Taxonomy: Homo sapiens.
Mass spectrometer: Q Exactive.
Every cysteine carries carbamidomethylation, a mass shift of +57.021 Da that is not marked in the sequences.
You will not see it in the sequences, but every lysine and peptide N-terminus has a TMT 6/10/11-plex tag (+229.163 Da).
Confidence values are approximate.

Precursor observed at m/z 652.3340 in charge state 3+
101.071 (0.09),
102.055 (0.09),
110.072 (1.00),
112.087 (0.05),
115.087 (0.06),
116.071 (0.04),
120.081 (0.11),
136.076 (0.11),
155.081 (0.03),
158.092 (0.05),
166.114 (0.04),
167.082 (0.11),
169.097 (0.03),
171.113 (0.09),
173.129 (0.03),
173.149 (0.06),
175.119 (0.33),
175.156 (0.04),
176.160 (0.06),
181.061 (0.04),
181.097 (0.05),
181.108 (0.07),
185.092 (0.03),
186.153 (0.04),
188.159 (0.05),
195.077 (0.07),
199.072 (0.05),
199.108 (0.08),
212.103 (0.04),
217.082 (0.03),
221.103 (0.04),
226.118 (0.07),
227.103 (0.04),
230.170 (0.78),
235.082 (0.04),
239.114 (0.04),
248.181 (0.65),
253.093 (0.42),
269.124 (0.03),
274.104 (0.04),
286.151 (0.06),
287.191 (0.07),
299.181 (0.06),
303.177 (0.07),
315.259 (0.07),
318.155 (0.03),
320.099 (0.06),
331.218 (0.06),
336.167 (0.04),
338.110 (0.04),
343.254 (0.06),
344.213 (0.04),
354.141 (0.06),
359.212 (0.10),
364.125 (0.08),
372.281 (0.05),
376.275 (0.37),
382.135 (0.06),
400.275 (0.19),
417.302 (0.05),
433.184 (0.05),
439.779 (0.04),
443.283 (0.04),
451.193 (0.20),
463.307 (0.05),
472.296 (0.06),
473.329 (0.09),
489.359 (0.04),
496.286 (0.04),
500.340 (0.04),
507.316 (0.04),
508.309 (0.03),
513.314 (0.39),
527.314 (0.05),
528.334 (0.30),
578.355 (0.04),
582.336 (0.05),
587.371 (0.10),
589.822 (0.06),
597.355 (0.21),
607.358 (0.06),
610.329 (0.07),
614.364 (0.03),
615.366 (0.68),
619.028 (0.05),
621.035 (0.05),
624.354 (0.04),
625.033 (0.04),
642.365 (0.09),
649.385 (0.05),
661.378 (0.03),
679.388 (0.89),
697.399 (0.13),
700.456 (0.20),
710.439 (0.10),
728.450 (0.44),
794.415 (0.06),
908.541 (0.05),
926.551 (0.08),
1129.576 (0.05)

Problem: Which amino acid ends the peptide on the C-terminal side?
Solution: Arginine, symbol R.

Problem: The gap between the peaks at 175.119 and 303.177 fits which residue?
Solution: A gap of 128.058 fits glutamine (Q), residue mass 128.059.

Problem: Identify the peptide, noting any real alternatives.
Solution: GLQSLPTHDPS(+79.97)PLQR, very high, 98%

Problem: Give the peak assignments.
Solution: 101.071 is imm Q, 110.072 is imm H, 112.087 is imm R-NH3, 158.092 is y(1)-NH3, 171.113 is internal PT-CO, 175.119 is y(1), 181.097 is internal PT-H2O, 199.108 is internal PT, 221.103 is internal TH-H2O, 230.170 is cleaved tag, 239.114 is internal TH, 253.093 is internal HD, 286.151 is y(2)-NH3, 287.191 is b(1), 303.177 is y(2), 318.155 is internal PTH-H2O, 336.167 is internal PTH, 354.141 is internal THD, 372.281 is a(2), 400.275 is b(2), 451.193 is internal PTHD, 496.286 is y(4)-NH3, 500.340 is a(3), 513.314 is y(4), 528.334 is b(3), 582.336 is y(5)-H3PO4, 587.371 is a(4), 589.822 is b(9)++, 597.355 is b(4)-H2O, 615.366 is b(4), 679.388 is y(6)-H3PO4, 700.456 is a(5), 710.439 is b(5)-H2O, 728.450 is b(5), 794.415 is y(7)-H3PO4, 908.541 is b(7)-H2O, 926.551 is b(7), 1129.576 is y(10)-H3PO4

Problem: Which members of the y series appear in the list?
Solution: y1, y2 and y4.

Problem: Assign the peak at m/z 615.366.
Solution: m/z 615.366 is identified as b(4), representing the first 4 residues (GLQS), charge 1+.

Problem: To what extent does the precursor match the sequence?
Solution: The calculated value is m/z 652.3365, and the resulting error is -3.8 ppm.

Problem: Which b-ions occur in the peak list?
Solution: b1, b2, b3, b4, b5, b7 and b9.